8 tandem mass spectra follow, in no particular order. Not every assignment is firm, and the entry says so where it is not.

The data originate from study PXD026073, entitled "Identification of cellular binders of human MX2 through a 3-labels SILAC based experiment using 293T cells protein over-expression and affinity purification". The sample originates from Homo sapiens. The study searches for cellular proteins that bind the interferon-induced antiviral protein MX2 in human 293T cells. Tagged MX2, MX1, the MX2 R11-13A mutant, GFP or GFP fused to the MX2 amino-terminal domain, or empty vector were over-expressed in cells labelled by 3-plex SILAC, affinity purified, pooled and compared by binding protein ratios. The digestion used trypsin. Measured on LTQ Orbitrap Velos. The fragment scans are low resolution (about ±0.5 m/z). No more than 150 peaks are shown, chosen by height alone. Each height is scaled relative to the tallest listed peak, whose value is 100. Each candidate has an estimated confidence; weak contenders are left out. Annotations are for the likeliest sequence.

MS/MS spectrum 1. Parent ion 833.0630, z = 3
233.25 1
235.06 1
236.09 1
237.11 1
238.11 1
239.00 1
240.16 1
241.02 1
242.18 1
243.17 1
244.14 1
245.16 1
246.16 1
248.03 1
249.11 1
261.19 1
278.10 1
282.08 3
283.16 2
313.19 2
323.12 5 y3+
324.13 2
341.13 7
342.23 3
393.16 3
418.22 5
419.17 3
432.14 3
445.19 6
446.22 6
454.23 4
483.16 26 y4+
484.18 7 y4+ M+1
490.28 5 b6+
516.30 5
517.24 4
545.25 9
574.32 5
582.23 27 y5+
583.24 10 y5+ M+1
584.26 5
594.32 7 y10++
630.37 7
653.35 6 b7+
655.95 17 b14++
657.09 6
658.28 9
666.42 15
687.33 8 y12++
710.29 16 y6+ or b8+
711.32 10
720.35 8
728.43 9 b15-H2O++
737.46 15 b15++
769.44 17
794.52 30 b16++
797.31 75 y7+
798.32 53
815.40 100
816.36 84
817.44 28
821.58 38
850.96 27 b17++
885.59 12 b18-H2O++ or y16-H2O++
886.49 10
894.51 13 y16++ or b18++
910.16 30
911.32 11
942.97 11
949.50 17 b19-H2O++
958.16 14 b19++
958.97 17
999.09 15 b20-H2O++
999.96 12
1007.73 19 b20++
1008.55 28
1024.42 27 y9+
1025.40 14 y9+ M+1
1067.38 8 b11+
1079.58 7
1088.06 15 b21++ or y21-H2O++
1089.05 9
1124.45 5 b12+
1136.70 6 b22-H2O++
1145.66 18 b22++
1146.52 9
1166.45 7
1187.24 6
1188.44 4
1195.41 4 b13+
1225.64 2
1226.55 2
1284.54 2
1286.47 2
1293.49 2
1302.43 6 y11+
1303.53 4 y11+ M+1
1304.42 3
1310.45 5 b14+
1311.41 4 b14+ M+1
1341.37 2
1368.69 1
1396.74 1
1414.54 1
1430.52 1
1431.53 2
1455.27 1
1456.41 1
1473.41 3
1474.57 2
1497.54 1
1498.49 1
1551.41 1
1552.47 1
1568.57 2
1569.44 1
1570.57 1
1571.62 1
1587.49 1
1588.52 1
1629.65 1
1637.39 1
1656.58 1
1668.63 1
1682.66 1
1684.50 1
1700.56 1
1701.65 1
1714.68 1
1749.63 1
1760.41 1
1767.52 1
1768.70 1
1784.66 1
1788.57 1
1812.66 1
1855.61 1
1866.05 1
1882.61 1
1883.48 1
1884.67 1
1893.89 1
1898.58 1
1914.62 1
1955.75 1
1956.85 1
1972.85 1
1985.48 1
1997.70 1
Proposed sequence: AK[+4.0251]TGGAYGEDLGADYNLSQVC[+57.0215]DGK[+4.0251]
How sure: 0.99
Alternatives: none in contention
Chemical formula: C104H153[2H]8N29O40S | Precursor mass error: -0.3 ppm | Order not shown by the fragments: A1-A6, G8-L11, S18-Q19, G23-K24

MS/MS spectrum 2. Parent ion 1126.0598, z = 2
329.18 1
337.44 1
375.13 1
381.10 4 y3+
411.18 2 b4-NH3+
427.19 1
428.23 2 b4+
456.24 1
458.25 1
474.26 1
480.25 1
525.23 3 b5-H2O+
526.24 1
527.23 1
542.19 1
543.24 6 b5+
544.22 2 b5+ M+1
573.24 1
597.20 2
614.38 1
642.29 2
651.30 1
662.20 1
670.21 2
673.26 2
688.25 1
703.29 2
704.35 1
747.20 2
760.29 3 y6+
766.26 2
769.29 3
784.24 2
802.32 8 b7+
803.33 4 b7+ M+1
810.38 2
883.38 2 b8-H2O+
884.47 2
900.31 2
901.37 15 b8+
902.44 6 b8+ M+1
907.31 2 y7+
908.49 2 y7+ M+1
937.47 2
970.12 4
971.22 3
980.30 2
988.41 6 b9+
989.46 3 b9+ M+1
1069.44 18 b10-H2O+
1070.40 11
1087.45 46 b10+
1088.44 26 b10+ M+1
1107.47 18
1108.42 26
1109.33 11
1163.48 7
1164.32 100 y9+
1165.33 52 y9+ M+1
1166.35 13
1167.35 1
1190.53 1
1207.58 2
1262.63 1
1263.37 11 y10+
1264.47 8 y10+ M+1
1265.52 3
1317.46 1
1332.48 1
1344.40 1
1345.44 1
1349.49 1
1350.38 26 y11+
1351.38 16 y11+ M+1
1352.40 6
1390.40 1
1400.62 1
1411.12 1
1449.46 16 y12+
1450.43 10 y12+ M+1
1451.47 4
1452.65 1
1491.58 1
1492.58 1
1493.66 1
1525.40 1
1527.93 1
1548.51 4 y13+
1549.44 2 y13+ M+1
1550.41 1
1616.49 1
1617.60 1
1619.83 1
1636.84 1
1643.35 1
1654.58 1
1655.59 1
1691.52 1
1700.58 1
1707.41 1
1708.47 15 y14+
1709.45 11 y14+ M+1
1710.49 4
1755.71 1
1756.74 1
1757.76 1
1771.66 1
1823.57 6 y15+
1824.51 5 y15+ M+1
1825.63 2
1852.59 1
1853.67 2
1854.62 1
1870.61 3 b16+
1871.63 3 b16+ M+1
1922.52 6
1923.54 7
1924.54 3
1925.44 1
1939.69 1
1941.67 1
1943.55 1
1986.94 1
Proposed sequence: K[+4.0251]PVVDC[+57.0215]VVSVPC[+57.0215]FYTDAER[+6.0201]
How sure: 0.99
Alternatives: none in contention
Chemical formula: C92[13C]6H149[2H]4N25O31S2 | Precursor mass error: -0.3 ppm | Order not shown by the fragments: K1-V4, P11-C12, Y14-D16, A17-R19

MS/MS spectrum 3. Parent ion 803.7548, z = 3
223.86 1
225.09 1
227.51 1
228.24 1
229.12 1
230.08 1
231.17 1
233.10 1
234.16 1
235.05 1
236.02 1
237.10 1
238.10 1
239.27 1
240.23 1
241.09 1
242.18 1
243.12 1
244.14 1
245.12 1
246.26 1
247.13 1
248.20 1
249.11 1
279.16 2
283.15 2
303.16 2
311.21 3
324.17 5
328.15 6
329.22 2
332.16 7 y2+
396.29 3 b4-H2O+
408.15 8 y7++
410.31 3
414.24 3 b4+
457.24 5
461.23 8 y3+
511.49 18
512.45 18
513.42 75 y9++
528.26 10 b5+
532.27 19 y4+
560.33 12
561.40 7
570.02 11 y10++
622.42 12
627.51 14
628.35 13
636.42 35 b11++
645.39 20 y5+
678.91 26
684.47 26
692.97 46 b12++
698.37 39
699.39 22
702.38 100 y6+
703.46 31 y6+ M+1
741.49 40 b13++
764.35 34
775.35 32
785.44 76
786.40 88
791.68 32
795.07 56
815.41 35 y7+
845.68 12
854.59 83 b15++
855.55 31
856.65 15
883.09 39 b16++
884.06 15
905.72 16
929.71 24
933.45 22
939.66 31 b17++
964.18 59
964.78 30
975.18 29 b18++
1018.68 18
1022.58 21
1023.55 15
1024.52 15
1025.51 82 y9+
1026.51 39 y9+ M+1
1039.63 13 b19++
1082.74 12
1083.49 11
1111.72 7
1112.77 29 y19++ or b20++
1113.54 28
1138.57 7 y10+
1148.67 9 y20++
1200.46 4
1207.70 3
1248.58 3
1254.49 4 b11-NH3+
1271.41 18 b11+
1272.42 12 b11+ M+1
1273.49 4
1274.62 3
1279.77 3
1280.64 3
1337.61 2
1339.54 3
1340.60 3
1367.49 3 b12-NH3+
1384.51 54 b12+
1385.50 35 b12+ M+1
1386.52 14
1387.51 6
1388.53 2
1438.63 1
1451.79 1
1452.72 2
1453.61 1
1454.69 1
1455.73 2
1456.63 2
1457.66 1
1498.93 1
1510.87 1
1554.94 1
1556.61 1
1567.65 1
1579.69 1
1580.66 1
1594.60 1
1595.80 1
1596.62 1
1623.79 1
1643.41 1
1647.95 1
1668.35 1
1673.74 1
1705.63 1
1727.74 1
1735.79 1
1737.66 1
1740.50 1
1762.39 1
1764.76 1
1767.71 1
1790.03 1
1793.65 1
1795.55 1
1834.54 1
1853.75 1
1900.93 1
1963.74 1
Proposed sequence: IANDNSLNHEYLPILGLAEFR[+10.0083]
How sure: 0.99
Alternatives: none in contention
Chemical formula: C102[13C]6H167N25[15N]4O33 | Precursor mass error: +2.6 ppm | Order not shown by the fragments: A2-D4, S6-Y11, F20-R21

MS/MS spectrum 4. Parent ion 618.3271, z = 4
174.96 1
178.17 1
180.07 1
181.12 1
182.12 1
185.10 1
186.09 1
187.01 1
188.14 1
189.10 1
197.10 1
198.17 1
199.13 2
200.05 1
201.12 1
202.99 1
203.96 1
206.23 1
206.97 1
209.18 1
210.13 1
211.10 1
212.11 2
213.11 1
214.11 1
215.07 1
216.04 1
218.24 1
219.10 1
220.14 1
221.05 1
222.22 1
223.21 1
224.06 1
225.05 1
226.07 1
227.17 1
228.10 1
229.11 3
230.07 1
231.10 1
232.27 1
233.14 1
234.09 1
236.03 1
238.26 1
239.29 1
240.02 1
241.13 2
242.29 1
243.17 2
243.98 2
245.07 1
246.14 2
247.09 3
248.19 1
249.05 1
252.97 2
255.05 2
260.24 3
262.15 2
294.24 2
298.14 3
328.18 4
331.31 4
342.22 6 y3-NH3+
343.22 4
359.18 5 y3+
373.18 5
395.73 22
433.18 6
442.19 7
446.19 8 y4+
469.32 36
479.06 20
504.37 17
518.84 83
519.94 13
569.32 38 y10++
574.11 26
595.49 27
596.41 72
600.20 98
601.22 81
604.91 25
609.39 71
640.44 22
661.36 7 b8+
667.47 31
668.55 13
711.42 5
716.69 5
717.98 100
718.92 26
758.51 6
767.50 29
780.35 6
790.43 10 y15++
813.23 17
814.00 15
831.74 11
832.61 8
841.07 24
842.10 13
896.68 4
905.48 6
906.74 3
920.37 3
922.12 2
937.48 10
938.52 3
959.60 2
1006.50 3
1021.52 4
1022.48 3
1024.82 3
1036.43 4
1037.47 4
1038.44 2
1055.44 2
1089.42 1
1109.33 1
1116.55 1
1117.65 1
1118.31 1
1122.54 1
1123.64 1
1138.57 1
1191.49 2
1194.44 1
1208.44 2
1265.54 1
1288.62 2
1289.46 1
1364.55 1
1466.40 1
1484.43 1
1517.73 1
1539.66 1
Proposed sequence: AAAFAGGDGDGDQAAGVRLPLLSALR with an M+1 precursor
How sure: 0.30
Alternatives: none in contention

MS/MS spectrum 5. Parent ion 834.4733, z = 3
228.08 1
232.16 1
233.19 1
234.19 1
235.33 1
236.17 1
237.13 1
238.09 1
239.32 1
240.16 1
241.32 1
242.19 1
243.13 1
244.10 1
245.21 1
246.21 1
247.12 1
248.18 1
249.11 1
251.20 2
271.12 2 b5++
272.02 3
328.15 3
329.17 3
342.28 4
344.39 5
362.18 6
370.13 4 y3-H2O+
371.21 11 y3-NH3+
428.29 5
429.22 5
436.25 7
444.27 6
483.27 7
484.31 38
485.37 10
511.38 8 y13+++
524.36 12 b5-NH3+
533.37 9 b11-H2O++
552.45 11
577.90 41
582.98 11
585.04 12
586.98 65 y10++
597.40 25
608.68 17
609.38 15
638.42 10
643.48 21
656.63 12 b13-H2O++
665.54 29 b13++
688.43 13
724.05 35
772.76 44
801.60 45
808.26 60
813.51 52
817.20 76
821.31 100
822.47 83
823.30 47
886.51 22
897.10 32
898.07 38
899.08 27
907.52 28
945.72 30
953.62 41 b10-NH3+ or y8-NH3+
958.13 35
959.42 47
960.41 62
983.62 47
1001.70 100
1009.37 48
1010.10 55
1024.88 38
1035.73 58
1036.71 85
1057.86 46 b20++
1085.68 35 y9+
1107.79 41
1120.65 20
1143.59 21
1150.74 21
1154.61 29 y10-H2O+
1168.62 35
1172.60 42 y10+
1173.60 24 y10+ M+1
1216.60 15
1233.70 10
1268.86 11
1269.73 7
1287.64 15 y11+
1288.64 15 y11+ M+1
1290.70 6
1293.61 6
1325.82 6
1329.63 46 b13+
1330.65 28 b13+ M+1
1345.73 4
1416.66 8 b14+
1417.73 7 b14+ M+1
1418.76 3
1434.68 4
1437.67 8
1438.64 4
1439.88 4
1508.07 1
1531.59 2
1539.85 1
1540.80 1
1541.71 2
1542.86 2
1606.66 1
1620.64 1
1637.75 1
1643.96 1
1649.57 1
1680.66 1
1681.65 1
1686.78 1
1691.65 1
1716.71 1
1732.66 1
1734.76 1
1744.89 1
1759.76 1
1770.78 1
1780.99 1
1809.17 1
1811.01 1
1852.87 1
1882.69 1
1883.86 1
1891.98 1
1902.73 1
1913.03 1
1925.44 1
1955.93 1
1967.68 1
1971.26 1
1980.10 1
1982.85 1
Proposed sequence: RLLSAIGTSAIMDSDLLKLN[+0.9840]QLK
How sure: 0.45
Alternatives: AYDLLDKVNALLPTETFIPVIR, probability 0.05

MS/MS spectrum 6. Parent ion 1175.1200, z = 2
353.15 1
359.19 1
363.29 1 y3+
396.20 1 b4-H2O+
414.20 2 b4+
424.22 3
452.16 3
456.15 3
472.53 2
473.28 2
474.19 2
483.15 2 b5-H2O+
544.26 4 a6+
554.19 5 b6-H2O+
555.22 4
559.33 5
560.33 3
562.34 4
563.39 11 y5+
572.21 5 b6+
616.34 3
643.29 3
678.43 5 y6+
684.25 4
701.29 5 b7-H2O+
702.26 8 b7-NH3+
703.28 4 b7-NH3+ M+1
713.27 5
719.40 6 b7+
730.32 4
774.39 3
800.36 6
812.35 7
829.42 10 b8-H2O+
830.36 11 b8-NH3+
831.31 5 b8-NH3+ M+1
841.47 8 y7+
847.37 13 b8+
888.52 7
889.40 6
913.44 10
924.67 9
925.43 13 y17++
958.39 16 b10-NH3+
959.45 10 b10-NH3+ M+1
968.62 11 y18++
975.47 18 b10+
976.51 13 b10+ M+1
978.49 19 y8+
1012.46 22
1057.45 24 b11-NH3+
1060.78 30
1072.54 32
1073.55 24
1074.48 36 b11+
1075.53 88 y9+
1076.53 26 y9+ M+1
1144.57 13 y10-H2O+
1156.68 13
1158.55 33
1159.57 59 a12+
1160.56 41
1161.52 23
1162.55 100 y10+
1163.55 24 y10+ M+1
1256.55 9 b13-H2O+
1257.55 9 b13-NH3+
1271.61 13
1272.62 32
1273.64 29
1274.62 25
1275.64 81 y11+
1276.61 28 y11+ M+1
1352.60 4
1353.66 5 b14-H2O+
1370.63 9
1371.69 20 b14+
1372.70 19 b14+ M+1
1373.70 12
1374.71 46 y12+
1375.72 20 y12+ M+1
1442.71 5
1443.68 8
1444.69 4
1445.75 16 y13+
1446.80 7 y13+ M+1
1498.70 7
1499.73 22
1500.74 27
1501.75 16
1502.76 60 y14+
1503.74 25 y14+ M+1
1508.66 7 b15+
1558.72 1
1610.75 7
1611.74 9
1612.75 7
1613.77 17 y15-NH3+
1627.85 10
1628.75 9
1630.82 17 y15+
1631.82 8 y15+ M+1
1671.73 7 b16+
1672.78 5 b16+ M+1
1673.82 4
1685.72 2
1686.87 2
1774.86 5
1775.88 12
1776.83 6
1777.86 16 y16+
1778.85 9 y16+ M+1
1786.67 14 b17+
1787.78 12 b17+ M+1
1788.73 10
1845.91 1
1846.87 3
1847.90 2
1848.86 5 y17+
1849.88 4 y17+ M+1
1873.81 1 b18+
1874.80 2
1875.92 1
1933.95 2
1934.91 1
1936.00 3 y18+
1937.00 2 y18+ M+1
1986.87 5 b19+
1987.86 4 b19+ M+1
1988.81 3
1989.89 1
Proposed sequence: LDNASAFQGAVISPHYDSLLVK[+4.0251]
How sure: 0.99
Alternatives: none in contention
Chemical formula: C106H161[2H]4N27O33 | Precursor mass error: -2.5 ppm | Order not shown by the fragments: L1-A4, L20-K22

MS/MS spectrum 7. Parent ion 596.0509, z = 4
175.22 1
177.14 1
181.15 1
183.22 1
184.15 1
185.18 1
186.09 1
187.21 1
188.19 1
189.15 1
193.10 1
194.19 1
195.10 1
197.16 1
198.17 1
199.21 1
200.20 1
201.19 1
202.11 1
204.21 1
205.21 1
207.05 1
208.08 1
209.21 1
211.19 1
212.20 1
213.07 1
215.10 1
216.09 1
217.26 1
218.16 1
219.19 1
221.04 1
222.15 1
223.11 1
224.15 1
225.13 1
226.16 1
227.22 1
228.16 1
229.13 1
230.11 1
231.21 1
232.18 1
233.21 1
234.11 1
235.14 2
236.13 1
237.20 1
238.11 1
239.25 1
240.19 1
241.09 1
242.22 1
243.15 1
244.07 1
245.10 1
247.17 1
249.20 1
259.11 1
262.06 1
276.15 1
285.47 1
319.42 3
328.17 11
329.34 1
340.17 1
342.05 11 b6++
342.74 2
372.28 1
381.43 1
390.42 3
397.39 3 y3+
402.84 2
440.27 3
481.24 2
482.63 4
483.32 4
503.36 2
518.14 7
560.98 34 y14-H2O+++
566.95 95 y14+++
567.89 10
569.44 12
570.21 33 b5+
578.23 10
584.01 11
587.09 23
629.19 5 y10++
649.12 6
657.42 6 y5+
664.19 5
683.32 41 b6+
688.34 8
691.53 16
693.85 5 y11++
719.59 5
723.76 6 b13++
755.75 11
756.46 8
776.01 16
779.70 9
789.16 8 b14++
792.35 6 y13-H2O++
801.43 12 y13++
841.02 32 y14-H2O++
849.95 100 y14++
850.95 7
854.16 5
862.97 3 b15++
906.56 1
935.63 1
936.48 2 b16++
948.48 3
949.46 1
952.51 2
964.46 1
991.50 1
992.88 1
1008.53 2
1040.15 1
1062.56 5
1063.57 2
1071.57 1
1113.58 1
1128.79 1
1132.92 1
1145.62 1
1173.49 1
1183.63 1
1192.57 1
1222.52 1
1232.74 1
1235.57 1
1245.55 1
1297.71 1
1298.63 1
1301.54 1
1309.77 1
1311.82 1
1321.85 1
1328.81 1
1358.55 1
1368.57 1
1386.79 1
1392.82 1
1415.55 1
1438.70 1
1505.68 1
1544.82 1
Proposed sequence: R[+10.0083]C[+57.0215]GADIPSQEADK[+8.0142]MFFLIEK[+8.0142]
How sure: 0.99
Alternatives: none in contention
Chemical formula: C85[13C]18H163N19[15N]8O32S2 | Precursor mass error: -0.9 ppm | Order not shown by the fragments: R1-D5, S8-Q9, A11-K13, I18-K20

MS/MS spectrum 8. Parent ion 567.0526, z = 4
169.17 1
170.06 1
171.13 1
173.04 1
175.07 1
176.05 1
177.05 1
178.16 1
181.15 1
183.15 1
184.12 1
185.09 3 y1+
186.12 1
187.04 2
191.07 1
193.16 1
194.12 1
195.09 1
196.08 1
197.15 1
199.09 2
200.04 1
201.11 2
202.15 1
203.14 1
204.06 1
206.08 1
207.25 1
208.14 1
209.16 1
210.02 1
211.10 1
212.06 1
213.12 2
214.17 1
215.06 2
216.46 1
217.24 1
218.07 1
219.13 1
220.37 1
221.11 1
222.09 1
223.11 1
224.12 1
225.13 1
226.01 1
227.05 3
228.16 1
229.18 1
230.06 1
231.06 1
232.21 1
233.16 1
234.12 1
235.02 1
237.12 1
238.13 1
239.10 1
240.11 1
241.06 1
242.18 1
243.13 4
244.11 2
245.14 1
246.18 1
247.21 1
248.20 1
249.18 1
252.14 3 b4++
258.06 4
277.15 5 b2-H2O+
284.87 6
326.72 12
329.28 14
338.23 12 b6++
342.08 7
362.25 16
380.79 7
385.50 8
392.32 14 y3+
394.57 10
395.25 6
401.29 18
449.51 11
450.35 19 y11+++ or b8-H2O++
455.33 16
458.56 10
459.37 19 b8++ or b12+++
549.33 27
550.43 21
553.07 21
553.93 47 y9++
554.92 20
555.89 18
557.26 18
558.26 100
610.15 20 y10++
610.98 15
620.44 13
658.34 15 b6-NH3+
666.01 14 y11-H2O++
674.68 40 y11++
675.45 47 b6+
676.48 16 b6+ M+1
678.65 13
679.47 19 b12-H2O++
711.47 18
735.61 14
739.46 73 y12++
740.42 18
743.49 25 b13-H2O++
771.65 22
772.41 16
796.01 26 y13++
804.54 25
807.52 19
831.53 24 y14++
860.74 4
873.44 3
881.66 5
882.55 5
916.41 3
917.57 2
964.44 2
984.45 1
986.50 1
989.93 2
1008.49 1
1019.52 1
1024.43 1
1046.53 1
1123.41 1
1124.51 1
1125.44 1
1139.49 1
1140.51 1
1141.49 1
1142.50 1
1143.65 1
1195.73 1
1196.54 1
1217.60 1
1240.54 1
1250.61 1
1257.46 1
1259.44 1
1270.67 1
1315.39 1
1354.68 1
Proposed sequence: QR[+10.0083]HATALEELSEQLEQAK[+8.0142]R[+10.0083]
How sure: 0.99
Alternatives: none in contention
Chemical formula: C75[13C]18H157N21[15N]10O33 | Precursor mass error: -2.4 ppm | Order not shown by the fragments: Q1-A4, S11-Q16, A17-K18